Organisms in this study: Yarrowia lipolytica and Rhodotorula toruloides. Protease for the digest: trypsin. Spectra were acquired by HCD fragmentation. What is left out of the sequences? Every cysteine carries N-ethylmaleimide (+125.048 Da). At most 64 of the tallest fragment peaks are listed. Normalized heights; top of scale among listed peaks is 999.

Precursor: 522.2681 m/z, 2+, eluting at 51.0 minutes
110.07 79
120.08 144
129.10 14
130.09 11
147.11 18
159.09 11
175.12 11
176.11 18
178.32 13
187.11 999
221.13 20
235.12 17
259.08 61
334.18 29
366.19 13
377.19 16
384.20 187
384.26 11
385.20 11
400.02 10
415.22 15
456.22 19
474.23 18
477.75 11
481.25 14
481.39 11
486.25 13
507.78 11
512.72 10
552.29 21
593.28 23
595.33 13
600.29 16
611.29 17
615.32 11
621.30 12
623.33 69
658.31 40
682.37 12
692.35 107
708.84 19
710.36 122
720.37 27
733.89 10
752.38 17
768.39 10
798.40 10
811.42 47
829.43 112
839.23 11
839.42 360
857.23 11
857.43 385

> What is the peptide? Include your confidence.
1. FVHPAASFPA (0.99)

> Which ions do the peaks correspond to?
110.07: H immonium; 120.08: F immonium; 187.11: y2; 334.18: y3; 366.19: b3-18; 377.19: internal HPAA; 384.20: b3; 474.23: y5-18; 477.75: b9^2; 552.29: b5; 595.33: a6; 623.33: b6; 682.37: a7; 692.35: b7-18; 710.36: b7; 829.43: a8; 839.42: b8-18; 857.43: b8

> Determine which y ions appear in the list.
y2 and y3.